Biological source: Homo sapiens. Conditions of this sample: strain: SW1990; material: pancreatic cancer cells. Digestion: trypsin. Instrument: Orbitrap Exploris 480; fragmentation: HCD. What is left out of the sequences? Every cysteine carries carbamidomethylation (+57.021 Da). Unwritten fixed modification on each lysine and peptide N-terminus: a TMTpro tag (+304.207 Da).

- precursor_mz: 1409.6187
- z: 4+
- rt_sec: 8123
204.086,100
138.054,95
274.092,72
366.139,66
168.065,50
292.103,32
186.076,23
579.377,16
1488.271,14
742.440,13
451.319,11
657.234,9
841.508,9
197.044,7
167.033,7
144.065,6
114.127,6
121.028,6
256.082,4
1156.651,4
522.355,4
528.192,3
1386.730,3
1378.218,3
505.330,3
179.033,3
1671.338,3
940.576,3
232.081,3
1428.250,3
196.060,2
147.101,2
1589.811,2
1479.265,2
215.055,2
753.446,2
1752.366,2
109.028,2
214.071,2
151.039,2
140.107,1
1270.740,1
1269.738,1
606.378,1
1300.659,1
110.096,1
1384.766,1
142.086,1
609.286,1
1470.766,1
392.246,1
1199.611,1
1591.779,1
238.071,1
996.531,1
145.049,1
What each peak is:
  451.319 y1
  522.355 y2
  579.377 y3
  742.440 y4
  841.508 y5
  940.576 y6
  1156.651 y8
  1269.738 y9
  1384.766 y10
  392.246 b1
  505.330 b2
  606.378 b3
  753.446 b4
  996.531 b6
  138.054 HexNAc fragment
  144.065 HexNAc fragment
  168.065 HexNAc-2H2O
  186.076 HexNAc-H2O
  204.086 HexNAc
  274.092 NeuAc-H2O
  292.103 NeuAc
  366.139 HexHexNAc
  528.192 Hex2HexNAc
  657.234 HexHexNAcNeuAc
  1386.730 Y0++
  1488.271 Y1++
  1589.811 Y2++
  1270.740 y9 isotope
Top hit: SITFN[Glycan:HexNAc5Hex6NeuAc3]ETYQDISEVVYGAK picked at isotope +2
Reliability: 90%
Lower-ranked matches: none in contention
Modified residues: an N-glycan of composition HexNAc5Hex6NeuAc3 on N5
Calculated mass: 5632.4515 Da
Organism: Bos taurus
Order not shown by the fragments: N5-E6, T7-Q9, S12-E13